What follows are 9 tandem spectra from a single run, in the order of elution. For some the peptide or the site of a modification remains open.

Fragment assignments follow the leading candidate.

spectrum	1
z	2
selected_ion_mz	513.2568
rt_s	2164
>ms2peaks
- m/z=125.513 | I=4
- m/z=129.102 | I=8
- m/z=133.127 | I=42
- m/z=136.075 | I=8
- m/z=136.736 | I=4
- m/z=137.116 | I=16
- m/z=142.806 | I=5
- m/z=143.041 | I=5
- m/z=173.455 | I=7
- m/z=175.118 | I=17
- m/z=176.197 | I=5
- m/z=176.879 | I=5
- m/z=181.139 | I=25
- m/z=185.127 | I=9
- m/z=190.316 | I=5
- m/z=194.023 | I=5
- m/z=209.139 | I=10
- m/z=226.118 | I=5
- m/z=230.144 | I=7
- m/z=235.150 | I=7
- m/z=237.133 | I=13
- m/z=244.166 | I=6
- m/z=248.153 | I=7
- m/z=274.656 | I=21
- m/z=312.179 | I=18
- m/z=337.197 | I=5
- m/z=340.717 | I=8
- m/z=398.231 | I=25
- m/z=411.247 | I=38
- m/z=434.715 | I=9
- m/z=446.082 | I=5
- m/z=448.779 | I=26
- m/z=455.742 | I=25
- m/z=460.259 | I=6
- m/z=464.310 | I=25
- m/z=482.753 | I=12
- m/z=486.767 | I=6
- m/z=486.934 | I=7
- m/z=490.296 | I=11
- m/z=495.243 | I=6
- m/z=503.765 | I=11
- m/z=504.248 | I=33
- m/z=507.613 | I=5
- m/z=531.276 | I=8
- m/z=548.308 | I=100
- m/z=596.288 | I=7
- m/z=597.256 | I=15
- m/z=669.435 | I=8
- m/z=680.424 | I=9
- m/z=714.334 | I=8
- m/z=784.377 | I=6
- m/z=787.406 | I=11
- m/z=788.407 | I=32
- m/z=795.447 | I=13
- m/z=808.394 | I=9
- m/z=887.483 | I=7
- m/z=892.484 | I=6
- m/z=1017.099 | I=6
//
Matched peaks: 181.139 = y1, 209.139 = internal HV-CO, 237.133 = internal HV, 248.153 = internal DK[Label:2H(4)], 274.656 = y4 2+, 312.179 = y2, 340.717 = y5 2+, 398.231 = y6 2+, 411.247 = y3, 455.742 = y7 2+, 504.248 = prec-H2O 2+, 531.276 = y4-NH3, 548.308 = y4, 597.256 = b5-H2O, 680.424 = y5, 714.334 = b6, 795.447 = y6
What it could be:
  DDDK[Label:2H(4)]HVMR[Label:13C(6)] (high, 99%)
Calculated monoisotopic mass: 1024.5005 Da; Mass error: -1.4 ppm; Intensity explained: 49%; Bond coverage: 7 of 7

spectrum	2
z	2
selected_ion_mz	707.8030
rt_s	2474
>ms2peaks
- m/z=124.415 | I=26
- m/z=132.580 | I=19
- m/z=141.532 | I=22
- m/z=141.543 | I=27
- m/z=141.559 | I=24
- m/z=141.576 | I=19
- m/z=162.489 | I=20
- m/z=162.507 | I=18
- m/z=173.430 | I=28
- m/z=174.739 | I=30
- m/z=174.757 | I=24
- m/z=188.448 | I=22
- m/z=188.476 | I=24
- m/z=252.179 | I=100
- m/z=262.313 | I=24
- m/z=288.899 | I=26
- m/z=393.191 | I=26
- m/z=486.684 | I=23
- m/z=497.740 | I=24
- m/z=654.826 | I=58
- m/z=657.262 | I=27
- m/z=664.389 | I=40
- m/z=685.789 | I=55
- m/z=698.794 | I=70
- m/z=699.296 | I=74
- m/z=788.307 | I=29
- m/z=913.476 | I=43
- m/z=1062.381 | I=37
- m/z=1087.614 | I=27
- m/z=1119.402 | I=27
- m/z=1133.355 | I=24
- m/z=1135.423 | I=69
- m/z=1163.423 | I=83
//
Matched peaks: 252.179 = y2, 657.262 = b5, 698.794 = prec-H2O 2+, 699.296 = prec-NH3 2+, 788.307 = b6, 1062.381 = b8, 1135.423 = a9, 1163.423 = b9
What it could be:
  R[Label:13C(6)15N(4)]SEC[Carbamidomethyl]NMC[Carbamidomethyl]NTPK[Label:13C(6)15N(2)] (low, 60%)

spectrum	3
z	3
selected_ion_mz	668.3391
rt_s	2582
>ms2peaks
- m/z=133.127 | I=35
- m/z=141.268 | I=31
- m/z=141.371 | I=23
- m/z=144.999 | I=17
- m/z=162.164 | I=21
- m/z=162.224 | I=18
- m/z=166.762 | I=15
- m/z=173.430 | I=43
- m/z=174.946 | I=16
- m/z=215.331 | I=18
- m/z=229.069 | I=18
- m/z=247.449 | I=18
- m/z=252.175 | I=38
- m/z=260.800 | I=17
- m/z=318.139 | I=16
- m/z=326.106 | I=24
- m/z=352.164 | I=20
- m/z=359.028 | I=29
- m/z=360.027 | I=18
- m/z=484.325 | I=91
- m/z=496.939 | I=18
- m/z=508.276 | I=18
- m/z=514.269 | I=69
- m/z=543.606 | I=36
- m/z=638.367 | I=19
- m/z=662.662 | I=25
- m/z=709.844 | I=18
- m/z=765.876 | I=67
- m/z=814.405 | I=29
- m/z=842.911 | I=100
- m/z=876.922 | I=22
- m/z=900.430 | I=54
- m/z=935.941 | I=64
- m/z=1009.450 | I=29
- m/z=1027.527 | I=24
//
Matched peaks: 252.175 = y2, 514.269 = y10 2+, 662.662 = prec-NH3 3+, 765.876 = y15 2+, 814.405 = y16 2+, 842.911 = y17 2+, 900.430 = y18 2+, 935.941 = y19 2+, 1027.527 = y10
What it could be:
  K[Label:2H(4)]ADGPPGPHDGGDR[Label:13C(6)]PSAEAR[Label:13C(6)] (fairly high, 90%)
Calculated monoisotopic mass: 2001.9957 Da; Mass error: -0.1 ppm; Intensity explained: 42%; Bond coverage: 7 of 19

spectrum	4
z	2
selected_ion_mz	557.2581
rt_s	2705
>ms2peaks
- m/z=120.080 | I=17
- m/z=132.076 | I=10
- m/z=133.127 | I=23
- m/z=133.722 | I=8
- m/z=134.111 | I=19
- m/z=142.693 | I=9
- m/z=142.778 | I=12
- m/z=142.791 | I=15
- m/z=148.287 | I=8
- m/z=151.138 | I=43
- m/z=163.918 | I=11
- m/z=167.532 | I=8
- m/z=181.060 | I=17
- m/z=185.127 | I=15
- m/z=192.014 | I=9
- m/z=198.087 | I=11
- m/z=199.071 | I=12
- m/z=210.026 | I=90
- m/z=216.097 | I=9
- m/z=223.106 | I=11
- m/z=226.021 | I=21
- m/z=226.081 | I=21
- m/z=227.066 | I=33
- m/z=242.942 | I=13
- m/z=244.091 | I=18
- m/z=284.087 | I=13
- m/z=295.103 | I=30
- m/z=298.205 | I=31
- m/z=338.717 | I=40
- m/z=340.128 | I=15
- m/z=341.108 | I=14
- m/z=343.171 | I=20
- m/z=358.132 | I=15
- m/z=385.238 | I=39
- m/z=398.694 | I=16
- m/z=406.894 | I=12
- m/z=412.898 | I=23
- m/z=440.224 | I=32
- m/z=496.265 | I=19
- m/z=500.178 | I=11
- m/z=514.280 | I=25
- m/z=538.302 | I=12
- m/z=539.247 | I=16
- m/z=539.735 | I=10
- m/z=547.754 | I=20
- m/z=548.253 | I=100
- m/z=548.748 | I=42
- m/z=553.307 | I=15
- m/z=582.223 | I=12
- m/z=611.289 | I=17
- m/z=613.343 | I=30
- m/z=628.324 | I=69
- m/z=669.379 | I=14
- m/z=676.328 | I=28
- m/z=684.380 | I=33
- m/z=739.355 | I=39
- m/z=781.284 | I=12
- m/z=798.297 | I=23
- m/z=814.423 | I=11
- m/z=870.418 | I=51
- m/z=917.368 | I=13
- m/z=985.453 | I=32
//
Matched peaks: 120.080 = F immonium, 133.127 = y1-H2O, 134.111 = y1-NH3, 151.138 = y1, 216.097 = a2, 226.081 = b2-H2O, 227.066 = b2-NH3, 244.091 = b2, 284.087 = b3-NH3, 298.205 = y2, 340.128 = b4-H2O, 341.108 = b4-NH3, 358.132 = b4, 385.238 = y3, 398.694 = y7-NH3 2+, 496.265 = y4-H2O, 514.280 = y4, 548.253 = prec-H2O 2+, 548.748 = prec-NH3 2+, 582.223 = b6-H2O, 611.289 = y5-NH3, 628.324 = y5, 739.355 = y6-NH3, 798.297 = b8-H2O, 870.418 = y8, 985.453 = y9
What it could be:
  QDGGQNESFK[Label:2H(4)] (high, 99%)
Calculated monoisotopic mass: 1112.5036 Da; Mass error: -1.8 ppm; Intensity explained: 53%; Bond coverage: 8 of 9

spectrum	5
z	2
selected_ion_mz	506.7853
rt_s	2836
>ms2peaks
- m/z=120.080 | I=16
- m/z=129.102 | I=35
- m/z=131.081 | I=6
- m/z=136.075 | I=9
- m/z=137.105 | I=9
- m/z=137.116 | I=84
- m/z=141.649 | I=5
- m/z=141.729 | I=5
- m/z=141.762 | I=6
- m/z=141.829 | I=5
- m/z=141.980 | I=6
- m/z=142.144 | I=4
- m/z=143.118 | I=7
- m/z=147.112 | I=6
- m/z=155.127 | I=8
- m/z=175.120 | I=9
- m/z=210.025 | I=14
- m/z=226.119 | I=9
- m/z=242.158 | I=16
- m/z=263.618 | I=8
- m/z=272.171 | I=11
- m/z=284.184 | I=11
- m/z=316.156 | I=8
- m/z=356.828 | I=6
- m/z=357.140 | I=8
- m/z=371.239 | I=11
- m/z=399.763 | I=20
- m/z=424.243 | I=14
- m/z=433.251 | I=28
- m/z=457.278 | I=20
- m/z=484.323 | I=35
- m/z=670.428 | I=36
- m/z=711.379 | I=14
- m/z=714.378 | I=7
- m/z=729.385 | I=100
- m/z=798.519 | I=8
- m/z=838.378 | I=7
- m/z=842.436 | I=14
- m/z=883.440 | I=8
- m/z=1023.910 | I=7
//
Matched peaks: 120.080 = F immonium, 137.116 = y1-H2O, 155.127 = y1, 242.158 = y2, 284.184 = b2, 424.243 = b4-H2O, 433.251 = y8 2+, 711.379 = y7-H2O, 729.385 = y7
What it could be:
  FK[Label:13C(6)15N(2)]GTESISK[Label:13C(6)15N(2)] (high, 99%)
Calculated monoisotopic mass: 1011.5572 Da; Mass error: -1.1 ppm; Intensity explained: 45%; Bond coverage: 4 of 8

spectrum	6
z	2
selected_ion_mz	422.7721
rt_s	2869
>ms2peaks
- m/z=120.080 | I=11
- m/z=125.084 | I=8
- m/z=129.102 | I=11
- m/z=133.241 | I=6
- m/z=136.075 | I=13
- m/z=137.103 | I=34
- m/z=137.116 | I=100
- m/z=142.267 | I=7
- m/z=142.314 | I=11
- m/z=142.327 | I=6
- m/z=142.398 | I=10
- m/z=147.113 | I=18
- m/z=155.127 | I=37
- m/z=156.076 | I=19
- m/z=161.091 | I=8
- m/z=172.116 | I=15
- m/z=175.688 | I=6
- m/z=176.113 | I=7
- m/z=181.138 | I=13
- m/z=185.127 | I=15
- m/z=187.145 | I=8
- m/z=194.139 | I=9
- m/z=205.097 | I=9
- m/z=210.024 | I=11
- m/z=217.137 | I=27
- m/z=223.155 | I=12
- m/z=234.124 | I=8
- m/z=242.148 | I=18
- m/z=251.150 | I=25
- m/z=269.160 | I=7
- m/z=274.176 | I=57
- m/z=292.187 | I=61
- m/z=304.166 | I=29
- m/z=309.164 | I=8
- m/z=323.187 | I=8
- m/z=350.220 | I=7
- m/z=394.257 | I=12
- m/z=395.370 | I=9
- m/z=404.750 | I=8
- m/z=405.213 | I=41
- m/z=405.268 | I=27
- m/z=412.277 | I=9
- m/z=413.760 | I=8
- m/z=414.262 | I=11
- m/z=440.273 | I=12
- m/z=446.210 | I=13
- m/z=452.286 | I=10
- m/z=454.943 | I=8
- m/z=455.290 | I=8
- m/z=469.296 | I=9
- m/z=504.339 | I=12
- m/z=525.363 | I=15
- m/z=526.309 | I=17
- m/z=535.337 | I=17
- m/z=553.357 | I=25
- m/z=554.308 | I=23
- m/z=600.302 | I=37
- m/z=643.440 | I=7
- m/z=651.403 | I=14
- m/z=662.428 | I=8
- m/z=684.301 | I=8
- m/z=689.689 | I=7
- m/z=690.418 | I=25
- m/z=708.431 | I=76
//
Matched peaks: 120.080 = F immonium, 137.116 = y1-H2O, 155.127 = y1, 194.139 = b2, 274.176 = y2-H2O, 292.187 = y2, 304.166 = internal GFV, 350.220 = internal VLH, 405.268 = y3, 412.277 = a4, 413.760 = prec-H2O 2+, 414.262 = prec-NH3 2+, 440.273 = b4, 504.339 = y4, 525.363 = a5, 553.357 = b5, 651.403 = y5, 662.428 = a6, 690.418 = b6, 708.431 = y6
What it could be:
  K[Label:13C(6)15N(2)]GFVLHK[Label:13C(6)15N(2)] (high, 99%)
Calculated monoisotopic mass: 843.5302 Da; Mass error: -0.6 ppm; Intensity explained: 49%; Bond coverage: 6 of 6

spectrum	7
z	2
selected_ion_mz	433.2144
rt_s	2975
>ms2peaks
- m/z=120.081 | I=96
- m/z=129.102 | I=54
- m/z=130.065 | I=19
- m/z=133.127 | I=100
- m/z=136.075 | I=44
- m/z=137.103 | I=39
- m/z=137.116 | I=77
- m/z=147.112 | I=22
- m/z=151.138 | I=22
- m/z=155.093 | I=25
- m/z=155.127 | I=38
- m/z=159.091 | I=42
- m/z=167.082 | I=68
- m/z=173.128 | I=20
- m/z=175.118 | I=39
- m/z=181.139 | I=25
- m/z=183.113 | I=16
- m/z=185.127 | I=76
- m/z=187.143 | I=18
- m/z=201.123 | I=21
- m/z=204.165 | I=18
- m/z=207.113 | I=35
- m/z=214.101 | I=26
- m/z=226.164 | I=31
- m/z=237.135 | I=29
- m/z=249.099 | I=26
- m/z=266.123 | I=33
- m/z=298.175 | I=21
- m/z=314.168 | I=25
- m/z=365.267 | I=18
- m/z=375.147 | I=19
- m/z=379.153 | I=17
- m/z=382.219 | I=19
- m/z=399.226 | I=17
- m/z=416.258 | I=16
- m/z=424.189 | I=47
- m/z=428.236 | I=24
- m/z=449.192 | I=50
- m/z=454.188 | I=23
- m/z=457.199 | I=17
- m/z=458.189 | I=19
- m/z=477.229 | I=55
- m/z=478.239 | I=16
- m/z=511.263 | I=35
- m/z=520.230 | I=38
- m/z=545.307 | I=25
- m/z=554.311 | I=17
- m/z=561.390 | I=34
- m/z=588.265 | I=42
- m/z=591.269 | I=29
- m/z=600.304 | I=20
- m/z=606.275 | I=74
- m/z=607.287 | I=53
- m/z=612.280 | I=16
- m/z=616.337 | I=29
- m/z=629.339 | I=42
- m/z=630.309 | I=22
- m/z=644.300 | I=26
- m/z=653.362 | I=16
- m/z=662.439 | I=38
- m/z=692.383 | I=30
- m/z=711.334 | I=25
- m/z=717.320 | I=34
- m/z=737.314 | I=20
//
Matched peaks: 137.116 = y1-H2O, 155.127 = y1, 159.091 = W immonium, 226.164 = y2, 249.099 = b2-NH3, 266.123 = b2, 379.153 = b3-H2O, 454.188 = b4, 600.304 = y5, 711.334 = y6-NH3
What it could be:
  HQMGWAK[Label:13C(6)15N(2)] (medium, 65%)

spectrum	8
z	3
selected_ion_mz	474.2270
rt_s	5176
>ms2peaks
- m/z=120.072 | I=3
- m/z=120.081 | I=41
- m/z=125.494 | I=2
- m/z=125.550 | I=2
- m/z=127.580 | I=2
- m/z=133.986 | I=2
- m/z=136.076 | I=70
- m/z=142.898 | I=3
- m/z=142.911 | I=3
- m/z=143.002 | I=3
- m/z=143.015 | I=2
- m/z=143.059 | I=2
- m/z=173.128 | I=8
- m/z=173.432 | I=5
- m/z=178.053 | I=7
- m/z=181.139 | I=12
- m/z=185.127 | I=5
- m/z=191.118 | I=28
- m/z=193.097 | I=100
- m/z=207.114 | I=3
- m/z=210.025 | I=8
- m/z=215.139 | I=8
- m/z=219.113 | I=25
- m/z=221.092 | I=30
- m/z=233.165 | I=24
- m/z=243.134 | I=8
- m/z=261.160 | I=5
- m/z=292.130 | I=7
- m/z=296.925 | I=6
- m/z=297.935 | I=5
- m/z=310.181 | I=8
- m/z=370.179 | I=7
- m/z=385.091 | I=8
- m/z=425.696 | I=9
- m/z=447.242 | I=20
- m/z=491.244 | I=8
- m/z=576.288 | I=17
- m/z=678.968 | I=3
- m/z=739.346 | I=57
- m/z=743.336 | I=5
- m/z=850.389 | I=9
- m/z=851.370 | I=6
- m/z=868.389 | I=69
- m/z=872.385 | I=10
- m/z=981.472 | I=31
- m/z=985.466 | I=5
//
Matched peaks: nothing assigned
What it could be: unidentified

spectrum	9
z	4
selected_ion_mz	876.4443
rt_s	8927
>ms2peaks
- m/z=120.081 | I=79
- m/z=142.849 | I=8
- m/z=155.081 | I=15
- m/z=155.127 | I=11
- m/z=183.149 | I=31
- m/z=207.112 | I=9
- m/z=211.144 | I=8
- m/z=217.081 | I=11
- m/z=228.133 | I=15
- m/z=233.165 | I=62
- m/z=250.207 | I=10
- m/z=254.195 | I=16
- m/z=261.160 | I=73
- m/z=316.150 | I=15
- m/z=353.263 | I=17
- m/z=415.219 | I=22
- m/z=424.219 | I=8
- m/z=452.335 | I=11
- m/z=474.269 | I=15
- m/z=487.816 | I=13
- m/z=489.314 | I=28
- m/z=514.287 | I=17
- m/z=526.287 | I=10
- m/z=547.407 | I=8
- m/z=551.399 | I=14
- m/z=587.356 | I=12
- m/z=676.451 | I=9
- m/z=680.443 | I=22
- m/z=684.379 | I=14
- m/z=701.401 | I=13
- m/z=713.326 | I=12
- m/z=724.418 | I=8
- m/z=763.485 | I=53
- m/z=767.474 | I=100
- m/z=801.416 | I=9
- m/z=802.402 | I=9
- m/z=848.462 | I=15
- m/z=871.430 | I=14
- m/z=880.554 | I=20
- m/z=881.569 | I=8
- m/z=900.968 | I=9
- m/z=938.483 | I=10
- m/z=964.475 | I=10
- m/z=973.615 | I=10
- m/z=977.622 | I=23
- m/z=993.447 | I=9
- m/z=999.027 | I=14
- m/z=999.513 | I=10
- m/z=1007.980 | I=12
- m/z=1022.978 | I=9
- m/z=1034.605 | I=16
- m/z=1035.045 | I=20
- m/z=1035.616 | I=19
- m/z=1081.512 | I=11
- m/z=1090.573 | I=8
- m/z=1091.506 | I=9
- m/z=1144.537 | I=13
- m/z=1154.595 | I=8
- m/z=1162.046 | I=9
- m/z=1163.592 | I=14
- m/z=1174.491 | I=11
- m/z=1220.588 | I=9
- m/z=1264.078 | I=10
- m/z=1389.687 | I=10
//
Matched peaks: 120.081 = F immonium, 155.081 = internal GP, 155.127 = y1, 183.149 = internal PI-CO, 211.144 = internal PI, 217.081 = internal TD, 228.133 = internal LN, 233.165 = a2, 254.195 = y2, 261.160 = b2, 316.150 = internal SEV, 353.263 = y3, 415.219 = internal SEVV, 452.335 = y4, 474.269 = b5, 489.314 = y9 2+, 526.287 = internal PISEV, 551.399 = y5, 587.356 = b6, 680.443 = y6, 684.379 = b7-NH3, 701.401 = b7, 767.474 = y7, 848.462 = b8, 880.554 = y8, 977.622 = y9, 999.027 = y18 2+, 1154.595 = y21-NH3 2+
What it could be:
  LFVGGLNFNTDEQALEDHFSSFGPISEVVVVK[Label:13C(6)15N(2)] (high, 99%)
Calculated monoisotopic mass: 3501.7547 Da; Mass error: -1.9 ppm; Intensity explained: 62%; Bond coverage: 15 of 31

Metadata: Organism: Homo sapiens. Digestion: trypsin. Data were collected with HCD fragmentation on Orbitrap Fusion.